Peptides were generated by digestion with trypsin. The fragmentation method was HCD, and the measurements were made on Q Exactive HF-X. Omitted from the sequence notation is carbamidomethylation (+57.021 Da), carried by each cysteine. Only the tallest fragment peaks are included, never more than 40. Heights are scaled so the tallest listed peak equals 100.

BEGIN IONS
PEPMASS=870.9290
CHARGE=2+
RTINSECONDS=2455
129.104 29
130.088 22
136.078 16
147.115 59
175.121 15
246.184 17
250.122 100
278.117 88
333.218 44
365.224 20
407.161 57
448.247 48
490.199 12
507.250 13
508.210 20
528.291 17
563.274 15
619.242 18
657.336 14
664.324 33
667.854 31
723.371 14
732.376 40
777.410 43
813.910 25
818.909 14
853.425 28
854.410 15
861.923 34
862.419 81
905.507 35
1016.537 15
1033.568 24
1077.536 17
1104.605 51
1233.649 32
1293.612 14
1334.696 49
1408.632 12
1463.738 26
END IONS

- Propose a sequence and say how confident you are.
  1. NYETEAQKLTDDSVK, probability 99%

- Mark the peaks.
  - 129.104: y1-H2O
- 130.088: y1-NH3
- 136.078: imm. Y
- 147.115: y1
- 246.184: y2
- 250.122: a2
- 278.117: b2
- 333.218: y3
- 407.161: b3
- 448.247: y4
- 490.199: b4-H2O
- 508.210: b4
- 563.274: y5
- 619.242: b5-H2O
- 664.324: y6
- 667.854: y12++
- 723.371: y13-H2O++
- 732.376: y13++
- 777.410: y7
- 813.910: y14++
- 861.923: parent-H2O++
- 862.419: parent-NH3++
- 905.507: y8
- 1016.537: y9-NH3
- 1033.568: y9
- 1077.536: b9
- 1104.605: y10
- 1233.649: y11
- 1293.612: b11
- 1334.696: y12
- 1408.632: b12
- 1463.738: y13

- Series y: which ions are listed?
  y1, y2, y3, y4, y5, y6, y7, y8, y9, y10, y11, y12, y13 and y14.

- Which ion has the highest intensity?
  The peak at m/z 250.122 comes from a2, that is, the first 2 residues (NY), charge 1+, minus CO.